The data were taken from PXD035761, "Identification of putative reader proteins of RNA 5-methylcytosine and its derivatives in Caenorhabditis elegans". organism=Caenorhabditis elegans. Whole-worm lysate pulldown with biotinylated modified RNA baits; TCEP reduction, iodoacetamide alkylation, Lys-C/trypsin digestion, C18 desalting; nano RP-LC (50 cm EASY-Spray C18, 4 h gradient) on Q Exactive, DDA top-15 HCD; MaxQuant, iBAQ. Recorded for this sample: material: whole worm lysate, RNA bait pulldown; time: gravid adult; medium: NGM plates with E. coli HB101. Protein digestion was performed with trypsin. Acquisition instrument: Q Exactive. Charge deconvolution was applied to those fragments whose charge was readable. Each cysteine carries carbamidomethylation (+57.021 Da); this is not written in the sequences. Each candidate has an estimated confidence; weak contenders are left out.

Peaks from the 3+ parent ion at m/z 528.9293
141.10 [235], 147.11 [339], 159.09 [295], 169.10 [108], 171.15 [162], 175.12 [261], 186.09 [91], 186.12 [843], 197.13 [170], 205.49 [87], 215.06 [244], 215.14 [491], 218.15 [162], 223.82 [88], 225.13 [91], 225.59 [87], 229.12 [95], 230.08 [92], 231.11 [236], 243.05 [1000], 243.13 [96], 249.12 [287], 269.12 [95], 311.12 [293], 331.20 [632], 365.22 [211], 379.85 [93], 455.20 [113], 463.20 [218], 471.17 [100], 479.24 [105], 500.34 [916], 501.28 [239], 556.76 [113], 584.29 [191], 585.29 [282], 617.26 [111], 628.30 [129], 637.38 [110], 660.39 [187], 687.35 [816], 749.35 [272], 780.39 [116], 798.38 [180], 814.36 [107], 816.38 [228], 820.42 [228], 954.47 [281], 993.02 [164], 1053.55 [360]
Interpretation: RDEINHCLQMLR
Estimated confidence: 0.90
Modified residues: only the fixed ones
Molecular formula: C64H109N23O20S2
Monoisotopic mass: 1583.7661 Da
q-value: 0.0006
Protein match: KH domain-containing protein akap-1 (akap-1, Q09285)
Location: 585-596
Organism: Caenorhabditis elegans
Measured neutral mass: 1583.766 Da
Order not shown by the fragments: R1-N5, L8-L11
Peak identities:
141.10 [235] "none", 147.11 [339] "none", 159.09 [295] "none", 169.10 [108] "none", 171.15 [162] "none", 175.12 [261] "y1", 186.09 [91] "none", 186.12 [843] "none", 197.13 [170] "none", 205.49 [87] "none", 215.06 [244] "none", 215.14 [491] "none", 218.15 [162] "none", 223.82 [88] "none", 225.13 [91] "none", 225.59 [87] "none", 229.12 [95] "none", 230.08 [92] "none", 231.11 [236] "none", 243.05 [1000] "none", 243.13 [96] "none", 249.12 [287] "b4-NH3^2", 269.12 [95] "none", 311.12 [293] "none", 331.20 [632] "none", 365.22 [211] "none", 379.85 [93] "none", 455.20 [113] "none", 463.20 [218] "b7^2", 471.17 [100] "none", 479.24 [105] "y7^2", 500.34 [916] "none", 501.28 [239] "none", 556.76 [113] "none", 584.29 [191] "y9-NH3^2", 585.29 [282] "none", 617.26 [111] "none", 628.30 [129] "b5", 637.38 [110] "none", 660.39 [187] "y5", 687.35 [816] "none", 749.35 [272] "none", 780.39 [116] "none", 798.38 [180] "none", 814.36 [107] "none", 816.38 [228] "none", 820.42 [228] "y6", 954.47 [281] "none", 993.02 [164] "none", 1053.55 [360] "none"